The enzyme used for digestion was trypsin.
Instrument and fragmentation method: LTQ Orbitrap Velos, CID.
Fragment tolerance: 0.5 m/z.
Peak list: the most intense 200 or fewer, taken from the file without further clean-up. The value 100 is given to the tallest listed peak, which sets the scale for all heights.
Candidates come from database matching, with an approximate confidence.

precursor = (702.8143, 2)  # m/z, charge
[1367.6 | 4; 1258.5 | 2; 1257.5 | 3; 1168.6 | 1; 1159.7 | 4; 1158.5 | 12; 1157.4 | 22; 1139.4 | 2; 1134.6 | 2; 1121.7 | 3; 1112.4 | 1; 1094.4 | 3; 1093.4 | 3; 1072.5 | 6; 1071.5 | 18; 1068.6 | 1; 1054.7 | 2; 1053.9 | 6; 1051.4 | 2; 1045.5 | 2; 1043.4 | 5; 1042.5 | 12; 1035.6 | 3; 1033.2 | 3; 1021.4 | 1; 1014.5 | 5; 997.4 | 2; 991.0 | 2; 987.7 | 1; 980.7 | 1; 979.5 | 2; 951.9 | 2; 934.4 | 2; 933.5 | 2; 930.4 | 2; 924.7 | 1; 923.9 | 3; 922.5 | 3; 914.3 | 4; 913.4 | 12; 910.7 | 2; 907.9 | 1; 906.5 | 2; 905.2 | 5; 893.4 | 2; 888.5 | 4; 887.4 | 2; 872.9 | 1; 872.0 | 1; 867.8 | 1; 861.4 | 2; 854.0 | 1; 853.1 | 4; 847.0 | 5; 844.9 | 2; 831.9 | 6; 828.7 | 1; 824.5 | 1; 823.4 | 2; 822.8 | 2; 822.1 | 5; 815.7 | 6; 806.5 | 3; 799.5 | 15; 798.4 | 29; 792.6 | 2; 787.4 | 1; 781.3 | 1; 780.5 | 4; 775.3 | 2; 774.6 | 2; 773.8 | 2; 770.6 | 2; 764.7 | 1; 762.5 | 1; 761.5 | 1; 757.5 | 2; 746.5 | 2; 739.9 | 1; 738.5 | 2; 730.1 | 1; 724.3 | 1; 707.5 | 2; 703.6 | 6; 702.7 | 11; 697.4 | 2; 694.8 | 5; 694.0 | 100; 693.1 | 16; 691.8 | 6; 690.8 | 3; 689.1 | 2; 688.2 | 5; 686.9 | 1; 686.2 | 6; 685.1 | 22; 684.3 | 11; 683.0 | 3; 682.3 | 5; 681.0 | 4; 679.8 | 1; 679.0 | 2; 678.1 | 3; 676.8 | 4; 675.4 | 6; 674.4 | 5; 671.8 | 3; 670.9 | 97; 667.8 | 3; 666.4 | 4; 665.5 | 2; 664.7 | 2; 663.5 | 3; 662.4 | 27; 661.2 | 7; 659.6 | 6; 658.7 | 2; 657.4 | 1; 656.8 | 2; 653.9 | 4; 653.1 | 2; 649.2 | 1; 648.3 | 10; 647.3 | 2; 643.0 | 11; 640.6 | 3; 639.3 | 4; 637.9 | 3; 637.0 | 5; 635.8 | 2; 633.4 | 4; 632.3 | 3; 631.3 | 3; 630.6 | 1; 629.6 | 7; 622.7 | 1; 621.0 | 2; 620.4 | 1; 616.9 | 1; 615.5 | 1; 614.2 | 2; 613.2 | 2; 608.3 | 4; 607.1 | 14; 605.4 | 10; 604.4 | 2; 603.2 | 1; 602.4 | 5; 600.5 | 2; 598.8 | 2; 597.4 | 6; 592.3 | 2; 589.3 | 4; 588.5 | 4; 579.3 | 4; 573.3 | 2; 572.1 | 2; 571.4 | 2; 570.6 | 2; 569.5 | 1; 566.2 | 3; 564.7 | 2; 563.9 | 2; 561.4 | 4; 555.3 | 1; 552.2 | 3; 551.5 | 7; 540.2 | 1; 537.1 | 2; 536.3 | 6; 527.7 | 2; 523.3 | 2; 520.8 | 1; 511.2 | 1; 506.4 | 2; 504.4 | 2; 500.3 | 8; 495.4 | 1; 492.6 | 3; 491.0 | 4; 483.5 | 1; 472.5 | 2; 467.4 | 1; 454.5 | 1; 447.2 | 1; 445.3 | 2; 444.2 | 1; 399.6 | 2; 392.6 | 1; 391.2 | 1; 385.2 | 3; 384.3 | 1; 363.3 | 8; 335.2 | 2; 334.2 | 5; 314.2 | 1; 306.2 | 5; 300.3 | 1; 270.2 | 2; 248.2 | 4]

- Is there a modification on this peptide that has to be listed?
  Yes, namely oxidation on M1.

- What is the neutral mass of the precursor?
  1403.614 Da. Working: subtract the proton mass 1.00728 from the m/z, then multiply by 2.

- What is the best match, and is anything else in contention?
  1) M(ox)WGTDGQLHDTK (confidence 98%)

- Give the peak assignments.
  248.2 y2
500.3 y4
798.4 y7
913.4 y8
1071.5 y10
334.2 b2
607.1 b5
1042.5 b9
1157.4 b10
780.5 y7-H2O
589.3 b5-H2O
887.4 b8-H2O
888.5 b8-NH3
306.2 a2
694.0 parent-H2O^2+
781.3 y7-H2O isotope
799.5 y7 isotope
914.3 y8 isotope
1043.4 b9 isotope
1072.5 y10 isotope
1158.5 b10 isotope

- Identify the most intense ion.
  Identity of m/z 694.0: parent-H2O^2+ - the whole peptide after loss of water.